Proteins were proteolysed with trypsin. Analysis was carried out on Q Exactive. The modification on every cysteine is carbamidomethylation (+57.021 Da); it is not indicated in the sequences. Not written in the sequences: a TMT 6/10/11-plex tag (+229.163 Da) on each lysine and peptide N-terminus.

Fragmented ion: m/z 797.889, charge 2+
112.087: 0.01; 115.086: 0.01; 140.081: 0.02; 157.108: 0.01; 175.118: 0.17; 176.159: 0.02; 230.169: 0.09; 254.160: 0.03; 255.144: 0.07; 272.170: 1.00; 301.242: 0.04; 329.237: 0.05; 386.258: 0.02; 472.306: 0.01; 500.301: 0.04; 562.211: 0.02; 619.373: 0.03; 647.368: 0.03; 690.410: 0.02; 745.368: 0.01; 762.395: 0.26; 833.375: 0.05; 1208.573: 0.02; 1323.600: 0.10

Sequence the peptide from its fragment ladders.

The uncharged mass of the precursor at m/z 797.889 (2+) is 1593.763 Da.

From the C-terminus, the y series, with water plus one proton (19.018) as its origin:
y1 175.118: +156.100 = R
y2 272.170: +97.052 = P
y? 833.375: +561.205 = unidentified residues
Gap between the last y ion and the whole peptide (MH+): 761.40 = unidentified residues

b series, read from the N-terminus, starting from a proton (1.007):
b1 329.237: +328.230 = V with the terminal +229.16
b2 386.258: +57.021 = G
b3 500.301: +114.043 = N
b4 647.368: +147.067 = F
b5 762.395: +115.027 = D
b? 1208.573: +446.178 = unidentified residues
b? 1323.600: +115.027 = D
From the last b ion up to MH+ less water: 253.16 = possibly P + R

What the steps support is VGNFD<gap 446.178>DPR; they leave the rest open.

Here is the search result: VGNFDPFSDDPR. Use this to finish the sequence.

PFSD weighs 446.180, for the gap of 446.178.
Its calculated mass is 1593.763 Da, and the precursor gives 1593.763.

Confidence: 99%
Peak labels: [(112.09, "imm(R-NH3)"), (157.11, "y1-H2O"), (175.12, "y1"), (230.17, "tag ion"), (254.16, "y2-H2O"), (255.14, "y2-NH3"), (272.17, "y2"), (301.24, "a1"), (329.24, "b1"), (386.26, "b2"), (472.31, "a3"), (500.30, "b3"), (562.21, "internal-PFSDD"), (619.37, "a4"), (647.37, "b4"), (745.37, "b5-NH3"), (762.40, "b5"), (833.38, "y7"), (1208.57, "b9"), (1323.60, "b10")]